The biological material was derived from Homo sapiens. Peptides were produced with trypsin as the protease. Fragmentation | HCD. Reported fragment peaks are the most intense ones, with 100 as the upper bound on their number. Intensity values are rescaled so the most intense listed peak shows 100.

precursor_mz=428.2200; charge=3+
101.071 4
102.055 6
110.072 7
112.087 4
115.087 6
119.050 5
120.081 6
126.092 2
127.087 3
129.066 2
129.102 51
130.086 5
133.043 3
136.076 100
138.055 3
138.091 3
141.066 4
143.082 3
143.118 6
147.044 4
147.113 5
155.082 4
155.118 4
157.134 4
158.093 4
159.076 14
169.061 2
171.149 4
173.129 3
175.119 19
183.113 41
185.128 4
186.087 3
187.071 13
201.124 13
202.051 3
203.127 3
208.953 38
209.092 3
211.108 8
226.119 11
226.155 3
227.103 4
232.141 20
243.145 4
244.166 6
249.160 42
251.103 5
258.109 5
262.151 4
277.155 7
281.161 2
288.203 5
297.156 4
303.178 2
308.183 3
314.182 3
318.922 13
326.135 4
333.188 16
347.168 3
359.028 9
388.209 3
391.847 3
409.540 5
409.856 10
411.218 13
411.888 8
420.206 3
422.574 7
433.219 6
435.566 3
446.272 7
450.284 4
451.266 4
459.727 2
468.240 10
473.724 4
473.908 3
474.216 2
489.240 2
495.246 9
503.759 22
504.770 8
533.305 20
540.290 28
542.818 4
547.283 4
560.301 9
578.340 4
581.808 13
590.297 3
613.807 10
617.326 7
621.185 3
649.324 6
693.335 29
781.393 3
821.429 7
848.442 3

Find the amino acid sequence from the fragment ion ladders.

The precursor appears at m/z 428.2200 with charge 3+; its neutral mass is 1281.638 Da.

y ions in order from the C-terminus, measured from water plus a proton (19.018):
y1 175.119: +156.101 = R
y2 262.151: +87.032 = S
y3 333.188: +71.037 = A
y4 446.272: +113.084 = L/I
y5 533.305: +87.033 = S
y6 693.335: +160.030 = C(+57.02)
y7 821.429: +128.094 = K
The last y ion falls 461.22 short of MH+, which corresponds to a gap (residues unknown)

Result: (461.22 Da)KC[Carbamidomethyl]SLASR, incomplete where a mass is shown. L = Leu or Ile.

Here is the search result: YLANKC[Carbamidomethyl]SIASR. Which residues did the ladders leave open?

- YLAN: calculated 461.227, observed 461.22
Calculated mass 1281.650 Da; observed 1281.638 Da.

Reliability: strong
Matched peaks: 112.087 imm R-NH3; 133.043 imm C(cam); 136.076 imm Y; 158.093 y1-NH3; 175.119 y1; 249.160 a2; 262.151 y2; 277.155 b2; 314.182 int. ANK; 333.188 y3; 347.168 y6^2+; 411.218 y7^2+; 446.272 y4; 459.727 y8-NH3^2+; 468.240 y8^2+; 474.216 int. ANKC[Carbamidomethyl]; 495.246 y9-NH3^2+; 503.759 y9^2+; 533.305 y5; 560.301 y10^2+; 693.335 y6; 821.429 y7